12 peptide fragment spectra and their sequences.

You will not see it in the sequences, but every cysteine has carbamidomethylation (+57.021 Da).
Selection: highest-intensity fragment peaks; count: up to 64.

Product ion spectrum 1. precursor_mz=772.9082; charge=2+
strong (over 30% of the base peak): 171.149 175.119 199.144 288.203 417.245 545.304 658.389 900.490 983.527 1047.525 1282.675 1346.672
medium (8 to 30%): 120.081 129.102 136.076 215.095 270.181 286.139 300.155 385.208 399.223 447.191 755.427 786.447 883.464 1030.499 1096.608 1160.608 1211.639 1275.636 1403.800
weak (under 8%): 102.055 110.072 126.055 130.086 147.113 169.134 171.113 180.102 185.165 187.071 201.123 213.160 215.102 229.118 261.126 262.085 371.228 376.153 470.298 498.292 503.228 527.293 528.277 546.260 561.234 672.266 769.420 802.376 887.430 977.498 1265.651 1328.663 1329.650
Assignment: VVADLM[+15.9949]NQIQELR, high
Chemical formula: C65H113N19O22S | Bond coverage: 11 of 12 | Organism: Homo sapiens
Fragment matches: imm. E 102.055; int VA 171.113; a2 171.149; y1 175.119; int AD 187.071; b2 199.144; int DL-CO 201.123; int DL 229.118; int LM[+15.9949] 261.126; int M[+15.9949]N 262.085; b3 270.181; int VAD 286.139; y2 288.203; int ADL 300.155; int DLM[+15.9949] 376.153; b4 385.208; int VADL 399.223; y3 417.245; int ADLM[+15.9949] 447.191; a5 470.298; b5 498.292; int LM[+15.9949]NQ 503.228; y4-H2O 527.293; y4-NH3 528.277; y4 545.304; y5 658.389; y6-NH3 769.420; y6 786.447; y7-NH3 883.464; b8 887.430; y7 900.490; y8-CH4SO 983.527; y8-NH3 1030.499; y8 1047.525; y9-CH4SO 1096.608; y9 1160.608; y10-CH4SO 1211.639; y10 1275.636; y11-CH4SO 1282.675; y11-H2O 1328.663; y11-NH3 1329.650; y11 1346.672

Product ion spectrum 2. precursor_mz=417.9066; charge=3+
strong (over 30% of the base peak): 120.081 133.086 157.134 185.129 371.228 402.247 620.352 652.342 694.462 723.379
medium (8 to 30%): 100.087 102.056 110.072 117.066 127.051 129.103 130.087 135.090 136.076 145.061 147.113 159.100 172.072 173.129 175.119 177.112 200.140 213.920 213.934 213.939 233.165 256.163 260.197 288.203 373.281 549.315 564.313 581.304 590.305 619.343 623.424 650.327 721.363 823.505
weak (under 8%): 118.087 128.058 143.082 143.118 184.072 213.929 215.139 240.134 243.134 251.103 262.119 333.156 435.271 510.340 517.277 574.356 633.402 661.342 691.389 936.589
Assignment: GSGNLEAIHIIK, high
Chemical formula: C55H94N16O17 | Bond coverage: 9 of 11 | Organism: Homo sapiens
Fragment matches: imm. E 102.056; imm. H 110.072; a2 117.066; b2-H2O 127.051; y1-H2O 129.103; y1-NH3 130.087; b2 145.061; y1 147.113; b3-H2O 184.072; y2 260.197; y3 373.281; y4 510.340; y5 623.424; y6 694.462; y7 823.505; y8 936.589

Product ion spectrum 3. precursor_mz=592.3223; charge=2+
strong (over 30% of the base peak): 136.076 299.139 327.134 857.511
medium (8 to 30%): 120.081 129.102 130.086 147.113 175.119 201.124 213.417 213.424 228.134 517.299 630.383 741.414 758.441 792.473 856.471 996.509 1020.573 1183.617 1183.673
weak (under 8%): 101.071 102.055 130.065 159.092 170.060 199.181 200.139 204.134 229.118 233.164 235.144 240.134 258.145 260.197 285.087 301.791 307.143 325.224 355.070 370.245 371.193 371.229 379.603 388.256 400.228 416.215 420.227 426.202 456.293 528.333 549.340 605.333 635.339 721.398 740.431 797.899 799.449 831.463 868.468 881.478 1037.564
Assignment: YYVQLEQLK, high
Chemical formula: C56H86N12O16 | Bond coverage: 8 of 8 | Organism: Homo sapiens
Fragment matches: imm. Q 101.071; imm. E 102.055; y1-H2O 129.102; y1-NH3 130.086; imm. Y 136.076; y1 147.113; int VQ-CO 200.139; int VQ 228.134; y2 260.197; a2 299.139; b2 327.134; y3-H2O 370.245; int QLE 371.193; y3-NH3 371.229; y3 388.256; b3 426.202; y4 517.299; y5 630.383; y6-H2O 740.431; y6-NH3 741.414; y6 758.441; y7 857.511; y8 1020.573

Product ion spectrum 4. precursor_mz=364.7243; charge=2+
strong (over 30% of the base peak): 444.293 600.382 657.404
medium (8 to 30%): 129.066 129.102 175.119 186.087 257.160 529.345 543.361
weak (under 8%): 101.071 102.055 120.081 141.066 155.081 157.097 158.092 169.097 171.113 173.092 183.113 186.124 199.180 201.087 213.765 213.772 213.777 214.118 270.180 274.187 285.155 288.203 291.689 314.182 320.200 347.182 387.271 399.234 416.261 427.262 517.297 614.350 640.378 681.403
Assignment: AGGVGLVR, high
Chemical formula: C31H57N11O9 | Bond coverage: 7 of 7 | Organism: Homo sapiens
Fragment matches: a2 101.071; b2 129.066; int GV-CO 129.102; int GV 157.097; a3 158.092; int GL 171.113; y1 175.119; b3 186.087; int GGV 214.118; y2-NH3 257.160; int VGL 270.180; y2 274.187; b4 285.155; y3 387.271; y4-NH3 427.262; y4 444.293; y5 543.361; y6 600.382; y7-NH3 640.378; y7 657.404

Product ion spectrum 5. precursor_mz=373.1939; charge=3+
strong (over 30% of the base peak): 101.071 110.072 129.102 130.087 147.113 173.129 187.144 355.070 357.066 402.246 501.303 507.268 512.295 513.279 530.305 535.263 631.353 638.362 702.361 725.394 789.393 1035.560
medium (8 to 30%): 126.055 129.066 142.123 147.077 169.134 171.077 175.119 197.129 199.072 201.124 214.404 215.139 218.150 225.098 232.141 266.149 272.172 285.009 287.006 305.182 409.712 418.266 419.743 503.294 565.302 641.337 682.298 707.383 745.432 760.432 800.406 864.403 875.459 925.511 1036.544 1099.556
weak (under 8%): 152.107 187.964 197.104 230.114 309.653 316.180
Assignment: QSLSHM[+15.9949]LSAK, high
Chemical formula: C46H80N14O16S | Bond coverage: 7 of 9 | Organism: Homo sapiens
Fragment matches: a1 101.071; imm. H 110.072; y1-H2O 129.102; y1-NH3 130.087; y1 147.113; b2-NH3 199.072; y2-NH3 201.124; y2 218.150; y3 305.182; y4 418.266; y5-CH4SO 501.303; b5-H2O 535.263; y5 565.302; y6-CH4SO 638.362; b6-H2O 682.298; y6 702.361; y7-CH4SO 725.394; y7 789.393; y9-CH4SO 925.511

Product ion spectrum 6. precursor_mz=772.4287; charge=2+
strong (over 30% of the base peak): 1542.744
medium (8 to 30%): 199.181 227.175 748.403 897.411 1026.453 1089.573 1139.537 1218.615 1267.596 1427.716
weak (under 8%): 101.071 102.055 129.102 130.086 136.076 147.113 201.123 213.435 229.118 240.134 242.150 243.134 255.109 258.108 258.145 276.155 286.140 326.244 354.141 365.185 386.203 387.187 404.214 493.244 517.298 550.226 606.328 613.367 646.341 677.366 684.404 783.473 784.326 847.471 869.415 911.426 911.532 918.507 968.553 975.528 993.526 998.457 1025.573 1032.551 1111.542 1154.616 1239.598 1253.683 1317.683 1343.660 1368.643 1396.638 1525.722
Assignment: IIVEGGGAVAALQAM[+15.9949]K, high
Chemical formula: C67H118N18O21S | Bond coverage: 13 of 15 | Organism: Homo sapiens
Fragment matches: imm. Q 101.071; imm. E 102.055; y1-H2O 129.102; y1-NH3 130.086; y1 147.113; a2 199.181; b2 227.175; int AVA 242.150; int VEG 286.140; b3 326.244; y3 365.185; y4 493.244; y5 606.328; y6-CH4SO 613.367; y6 677.366; y7-CH4SO 684.404; y7 748.403; y8-CH4SO 783.473; y8 847.471; y10-CH4SO 911.532; y9 918.507; y11-CH4SO 968.553; y10 975.528; y12-CH4SO 1025.573; y11 1032.551; y12 1089.573; y13-CH4SO 1154.616; y13 1218.615; y14-CH4SO 1253.683; y14 1317.683

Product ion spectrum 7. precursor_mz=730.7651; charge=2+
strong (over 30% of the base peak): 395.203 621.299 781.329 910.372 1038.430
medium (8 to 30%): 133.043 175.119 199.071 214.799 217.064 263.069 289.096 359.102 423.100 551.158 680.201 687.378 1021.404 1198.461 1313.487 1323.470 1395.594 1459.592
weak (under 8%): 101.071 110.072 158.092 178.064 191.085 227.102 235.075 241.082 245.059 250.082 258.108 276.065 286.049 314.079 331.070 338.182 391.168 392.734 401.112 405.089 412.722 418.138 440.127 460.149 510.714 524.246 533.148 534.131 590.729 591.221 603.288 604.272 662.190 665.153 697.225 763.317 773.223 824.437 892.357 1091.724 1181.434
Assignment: M[+15.9949]DCQECPEGYR, high
Chemical formula: C56H85N17O23S3 | Bond coverage: 10 of 10 | Organism: Homo sapiens
Fragment matches: imm. Q 101.071; imm. C(cam) 133.043; y1-NH3 158.092; y1 175.119; b2-CH4SO 199.071; int PE 227.102; a2 235.075; b2-H2O 245.059; int QE 258.108; b2 263.069; int DC 276.065; int CQ 289.096; y2 338.182; b3-CH4SO 359.102; y6++ 391.168; y3 395.203; b3-H2O 405.089; int CQE 418.138; b3 423.100; y8-H2O++ 510.714; y4 524.246; b4-H2O 533.148; b4-NH3 534.131; b4 551.158; y9-H2O++ 590.729; y9-NH3++ 591.221; y5-H2O 603.288; y5-NH3 604.272; y5 621.299; b5-H2O 662.190; b5 680.201; y6-H2O 763.317; y6 781.329; y7-H2O 892.357; y7 910.372; y8-NH3 1021.404; y8 1038.430; y9-NH3 1181.434; y9 1198.461; y10 1313.487

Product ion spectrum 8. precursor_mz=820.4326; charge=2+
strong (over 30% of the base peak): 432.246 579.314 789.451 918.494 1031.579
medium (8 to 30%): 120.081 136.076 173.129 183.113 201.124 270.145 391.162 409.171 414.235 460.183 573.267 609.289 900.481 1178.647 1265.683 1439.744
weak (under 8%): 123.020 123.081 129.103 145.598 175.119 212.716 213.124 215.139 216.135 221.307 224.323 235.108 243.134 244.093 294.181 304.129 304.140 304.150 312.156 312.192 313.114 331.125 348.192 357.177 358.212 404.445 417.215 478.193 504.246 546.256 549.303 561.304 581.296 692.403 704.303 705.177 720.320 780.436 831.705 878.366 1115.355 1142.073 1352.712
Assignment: ISSSSFIEPIFPTSK, high
Chemical formula: C76H118N16O24 | Bond coverage: 10 of 14 | Organism: Homo sapiens
Fragment matches: imm. F 120.081; y1-H2O 129.103; a2 173.129; b2-H2O 183.113; b2 201.124; int IE-CO 215.139; y2-H2O 216.135; int SF 235.108; int IE 243.134; b3-H2O 270.145; int SFI 348.192; b4-H2O 357.177; int PIF 358.212; int SSSF 409.171; y4-H2O 414.235; y4 432.246; y5-H2O 561.304; y5 579.314; a6 581.296; b6 609.289; y6 692.403; y7 789.451; y8-H2O 900.481; y8 918.494; y9 1031.579; y10 1178.647; y11 1265.683; y12 1352.712; y13 1439.744

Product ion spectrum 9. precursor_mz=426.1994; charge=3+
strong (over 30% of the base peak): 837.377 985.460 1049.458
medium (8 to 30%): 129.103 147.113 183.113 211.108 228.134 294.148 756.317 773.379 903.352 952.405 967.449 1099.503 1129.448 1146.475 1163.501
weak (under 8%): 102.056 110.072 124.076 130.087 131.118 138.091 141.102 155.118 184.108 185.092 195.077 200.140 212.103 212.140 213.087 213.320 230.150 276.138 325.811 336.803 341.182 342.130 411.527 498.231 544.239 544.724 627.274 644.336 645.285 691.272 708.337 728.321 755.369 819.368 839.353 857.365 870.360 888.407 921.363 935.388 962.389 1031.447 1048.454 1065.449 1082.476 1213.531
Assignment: INPDEREEM[+15.9949]K, high
Chemical formula: C51H85N15O21S | Bond coverage: 7 of 9 | Organism: Homo sapiens
Fragment matches: imm. E 102.056; y1-H2O 129.103; y1-NH3 130.087; y1 147.113; int NP-CO 184.108; int PD-CO 185.092; a2 200.140; b2-NH3 211.108; int NP 212.103; int PD 213.087; b2 228.134; y2-CH4SO 230.150; y2-H2O 276.138; y2 294.148; int PDE 342.130; int PDER 498.231; int EREE 544.239; int PDERE 627.274; y5-CH4SO 644.336; y5 708.337; int PDEREE 756.317; y6-CH4SO 773.379; y6-H2O 819.368; y6 837.377; y7-CH4SO 888.407; y7 952.405; y8-CH4SO 985.460; y8-H2O 1031.447; y8 1049.458; y9-CH4SO 1099.503; y9-NH3 1146.475; y9 1163.501

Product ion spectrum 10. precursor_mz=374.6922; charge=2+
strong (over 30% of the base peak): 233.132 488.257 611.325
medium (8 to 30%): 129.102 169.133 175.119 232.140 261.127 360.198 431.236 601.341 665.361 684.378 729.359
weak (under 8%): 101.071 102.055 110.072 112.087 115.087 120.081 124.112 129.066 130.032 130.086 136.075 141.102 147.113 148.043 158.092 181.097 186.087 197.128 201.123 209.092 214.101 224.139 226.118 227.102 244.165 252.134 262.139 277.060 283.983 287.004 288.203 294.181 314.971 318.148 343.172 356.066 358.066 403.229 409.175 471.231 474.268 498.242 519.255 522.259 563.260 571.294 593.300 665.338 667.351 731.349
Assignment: M[+15.9949]LGAQGR, high
Chemical formula: C29H53N11O10S | Bond coverage: 6 of 6 | Organism: Homo sapiens
Fragment matches: imm. Q 101.071; imm. R-NH3 112.087; y1-NH3 158.092; y1 175.119; b2-CH4SO 197.128; y2 232.140; a2 233.132; b2 261.127; b3 318.148; y3-NH3 343.172; y3 360.198; y4 431.236; y5-NH3 471.231; y5 488.257; y6 601.341

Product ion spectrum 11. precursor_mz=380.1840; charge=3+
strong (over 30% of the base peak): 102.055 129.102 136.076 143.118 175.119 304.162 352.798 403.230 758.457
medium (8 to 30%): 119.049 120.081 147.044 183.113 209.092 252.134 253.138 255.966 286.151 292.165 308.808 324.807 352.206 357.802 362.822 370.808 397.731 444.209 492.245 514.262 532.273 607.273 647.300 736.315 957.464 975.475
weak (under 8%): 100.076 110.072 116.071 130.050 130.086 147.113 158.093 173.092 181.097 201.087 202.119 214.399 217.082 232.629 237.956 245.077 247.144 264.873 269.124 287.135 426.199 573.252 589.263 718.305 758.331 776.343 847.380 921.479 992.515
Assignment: ASGDLYEVER, high
Chemical formula: C48H75N13O19 | Bond coverage: 5 of 9 | Organism: Homo sapiens
Fragment matches: imm. E 102.055; imm. Y 136.076; y1-NH3 158.093; y1 175.119; y3++ 202.119; y2-H2O 286.151; y2-NH3 287.135; y2 304.162; y3 403.230; b5-H2O 426.199; b5 444.209; y4-H2O 514.262; y4 532.273; b6-H2O 589.263; b6 607.273; b7-H2O 718.305; b7 736.315

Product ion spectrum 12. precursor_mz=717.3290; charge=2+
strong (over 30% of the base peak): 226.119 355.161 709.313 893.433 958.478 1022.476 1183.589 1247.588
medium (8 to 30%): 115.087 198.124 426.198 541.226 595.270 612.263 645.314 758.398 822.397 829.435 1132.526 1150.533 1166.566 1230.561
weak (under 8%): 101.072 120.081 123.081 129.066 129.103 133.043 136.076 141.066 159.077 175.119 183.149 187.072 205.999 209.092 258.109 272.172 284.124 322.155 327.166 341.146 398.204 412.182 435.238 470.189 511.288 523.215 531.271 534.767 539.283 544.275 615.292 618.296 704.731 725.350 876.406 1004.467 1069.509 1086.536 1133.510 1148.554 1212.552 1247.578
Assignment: ADPQEAINCLM[+15.9949]R, high
Chemical formula: C57H96N18O21S2 | Bond coverage: 10 of 11 | Organism: Homo sapiens
Fragment matches: imm. Q 101.072; imm. C(cam) 133.043; a2 159.077; y1 175.119; b2 187.072; int PQ-CO 198.124; int PQ 226.119; int QE 258.109; b3 284.124; y2 322.155; int DPQ 341.146; int PQE 355.161; b4 412.182; int PQEA 426.198; y3 435.238; int DPQE 470.189; b5-H2O 523.215; y4-CH4SO 531.271; int PQEAI 539.283; b5 541.226; y4 595.270; b6 612.263; y10-H2O++ 615.292; y5-CH4SO 645.314; y5 709.313; b7 725.350; y6-CH4SO 758.398; y6 822.397; y7-CH4SO 829.435; y7-NH3 876.406; y7 893.433; y8-CH4SO 958.478; y8-H2O 1004.467; y8 1022.476; y9-CH4SO 1086.536; y9-H2O 1132.526; y9-NH3 1133.510; y9 1150.533; y10-CH4SO 1183.589; y10-NH3 1230.561; y10 1247.588

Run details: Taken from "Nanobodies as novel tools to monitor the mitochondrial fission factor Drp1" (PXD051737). Species: Homo sapiens. Proteolysis was carried out with trypsin. The instrument used was Q Exactive HF. Fragment peaks have been charge-reduced to 1+ wherever their charge could be determined.